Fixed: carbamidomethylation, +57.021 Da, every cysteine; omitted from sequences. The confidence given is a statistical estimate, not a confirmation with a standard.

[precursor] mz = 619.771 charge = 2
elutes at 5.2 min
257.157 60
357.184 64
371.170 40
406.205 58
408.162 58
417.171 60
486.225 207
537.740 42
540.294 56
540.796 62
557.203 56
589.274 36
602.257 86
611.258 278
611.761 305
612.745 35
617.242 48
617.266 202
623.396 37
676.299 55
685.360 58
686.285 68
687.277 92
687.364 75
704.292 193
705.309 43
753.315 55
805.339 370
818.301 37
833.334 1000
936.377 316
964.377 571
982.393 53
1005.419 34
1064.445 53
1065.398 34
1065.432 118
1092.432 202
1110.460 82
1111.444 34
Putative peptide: AREEMSEMQK (99%)
Modified residues: none | Elemental formula: C48H83N15O19S2 | Theoretical neutral mass: 1237.5431 Da | Matched intensity: 79% | Neutral mass: 1237.527 Da | Residues the ladder does not order: A1-E3
Fragment annotation:
* 257.157 = y2-H2O
* 357.184 = b3
* 406.205 = y3
* 408.162 = b7-H2O++
* 417.171 = b7++
* 486.225 = b4
* 611.258 = parent-NH3++
* 611.761 = parent-NH3++ iso1
* 617.266 = b5
* 676.299 = a6
* 686.285 = b6-H2O
* 687.277 = b6-NH3
* 704.292 = b6
* 753.315 = y6
* 805.339 = a7
* 833.334 = b7
* 936.377 = a8
* 964.377 = b8
* 1092.432 = b9

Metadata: Conditions of this sample: organism: Macaca fascicularis; material: sperm. The digesting enzyme was trypsin. The data come from timsTOF Pro.